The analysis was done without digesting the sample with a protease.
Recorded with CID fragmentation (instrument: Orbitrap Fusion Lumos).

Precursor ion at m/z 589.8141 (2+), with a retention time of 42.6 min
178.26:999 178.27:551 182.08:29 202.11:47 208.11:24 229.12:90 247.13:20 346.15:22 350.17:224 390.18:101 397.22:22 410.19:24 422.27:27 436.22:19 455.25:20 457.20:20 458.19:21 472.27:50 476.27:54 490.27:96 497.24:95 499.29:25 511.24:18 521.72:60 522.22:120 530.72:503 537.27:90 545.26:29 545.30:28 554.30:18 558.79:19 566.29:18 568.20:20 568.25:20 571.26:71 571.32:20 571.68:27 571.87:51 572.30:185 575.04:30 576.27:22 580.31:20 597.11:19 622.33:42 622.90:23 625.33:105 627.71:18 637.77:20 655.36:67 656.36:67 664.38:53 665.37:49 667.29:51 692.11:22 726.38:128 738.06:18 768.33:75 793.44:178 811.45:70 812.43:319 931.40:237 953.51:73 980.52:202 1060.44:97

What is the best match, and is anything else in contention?
QPVQTKFPAY, probability 0.99

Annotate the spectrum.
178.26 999 ?
178.27 551 ?
182.08 29 y1
202.11 47 ?
208.11 24 b2-H2O
229.12 90 ?
247.13 20 ?
346.15 22 ?
350.17 224 y3
390.18 101 ?
397.22 22 ?
410.19 24 ?
422.27 27 ?
436.22 19 b4-NH3
455.25 20 b8-NH3^2
457.20 20 ?
458.19 21 ?
472.27 50 ?
476.27 54 ?
490.27 96 b9-H2O^2
497.24 95 y4
499.29 25 ?
511.24 18 ?
521.72 60 ?
522.22 120 ?
530.72 503 ?
537.27 90 b5-NH3
545.26 29 ?
545.30 28 ?
554.30 18 ?
558.79 19 ?
566.29 18 ?
568.20 20 ?
568.25 20 ?
571.26 71 ?
571.32 20 ?
571.68 27 ?
571.87 51 ?
572.30 185 ?
575.04 30 ?
576.27 22 ?
580.31 20 ?
597.11 19 ?
622.33 42 ?
622.90 23 ?
625.33 105 y5
627.71 18 ?
637.77 20 ?
655.36 67 ?
656.36 67 ?
664.38 53 b6-H2O
665.37 49 b6-NH3
667.29 51 ?
692.11 22 ?
726.38 128 y6
738.06 18 ?
768.33 75 ?
793.44 178 ?
811.45 70 b7-H2O
812.43 319 b7-NH3
931.40 237 ?
953.51 73 y8
980.52 202 b9-NH3
1060.44 97 ?

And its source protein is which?
Tight junction protein 1 (TJP1, Q07157), residues 624 to 633.

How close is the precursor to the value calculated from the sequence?
m/z calculated: 589.8139. Resulting error: +0.4 ppm.

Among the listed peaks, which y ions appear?
y1, y3, y4, y5, y6 and y8.

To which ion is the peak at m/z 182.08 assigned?
m/z 182.08 is y1: the last residue (Y), charge 1+.